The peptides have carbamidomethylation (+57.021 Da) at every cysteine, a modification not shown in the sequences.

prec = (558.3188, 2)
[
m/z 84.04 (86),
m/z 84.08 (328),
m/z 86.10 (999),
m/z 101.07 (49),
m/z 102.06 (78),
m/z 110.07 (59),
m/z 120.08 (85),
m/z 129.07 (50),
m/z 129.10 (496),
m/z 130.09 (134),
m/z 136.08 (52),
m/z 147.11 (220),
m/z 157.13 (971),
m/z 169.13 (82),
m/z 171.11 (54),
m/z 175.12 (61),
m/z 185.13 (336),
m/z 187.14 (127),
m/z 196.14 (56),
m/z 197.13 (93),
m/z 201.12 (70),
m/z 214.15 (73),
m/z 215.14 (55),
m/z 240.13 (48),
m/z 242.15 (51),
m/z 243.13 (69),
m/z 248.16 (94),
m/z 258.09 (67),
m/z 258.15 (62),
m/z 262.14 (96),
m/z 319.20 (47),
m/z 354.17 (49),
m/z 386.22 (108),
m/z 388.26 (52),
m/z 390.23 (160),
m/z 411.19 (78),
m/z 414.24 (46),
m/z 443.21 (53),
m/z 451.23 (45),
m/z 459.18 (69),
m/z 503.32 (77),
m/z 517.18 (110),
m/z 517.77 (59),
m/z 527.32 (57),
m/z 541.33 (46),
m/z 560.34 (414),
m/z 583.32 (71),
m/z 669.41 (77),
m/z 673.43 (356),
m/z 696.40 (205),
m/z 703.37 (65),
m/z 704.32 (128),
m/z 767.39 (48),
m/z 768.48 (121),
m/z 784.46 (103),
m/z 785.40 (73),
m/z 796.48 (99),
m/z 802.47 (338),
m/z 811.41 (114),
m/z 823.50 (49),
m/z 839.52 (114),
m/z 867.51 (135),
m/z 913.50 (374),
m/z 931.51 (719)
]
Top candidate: AIEELGLKDK
Conf.: 99%
PTMs: none
Calculated mass: 1114.6234 Da
Intensity explained: 67%
Backbone bonds with an ion: 8 of 9
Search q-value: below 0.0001
Residues the ladder does not order: A1-I2
Peak annotations: 84.04 = E-H2O immonium, 84.08 = K-NH3 immonium, 86.10 = L/I immonium, 102.06 = E immonium, 129.10 = y(1)-H2O, 130.09 = y(1)-NH3, 147.11 = y(1), 157.13 = a(2), 171.11 = internal LG, 185.13 = b(2), 215.14 = internal IE-CO, 243.13 = internal IE, 262.14 = y(2), 390.23 = y(3), 414.24 = internal GLKD, 443.21 = b(4), 503.32 = y(4), 560.34 = y(5), 673.43 = y(6), 784.46 = y(7)-H2O, 802.47 = y(7), 913.50 = y(8)-H2O, 931.51 = y(8)

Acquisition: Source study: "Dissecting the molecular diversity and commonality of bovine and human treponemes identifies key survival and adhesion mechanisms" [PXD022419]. Recorded for this sample: organism: Treponema phagedenis; material: cell pellet. The peptides come from proteins digested with trypsin. Spectrometer: Q Exactive.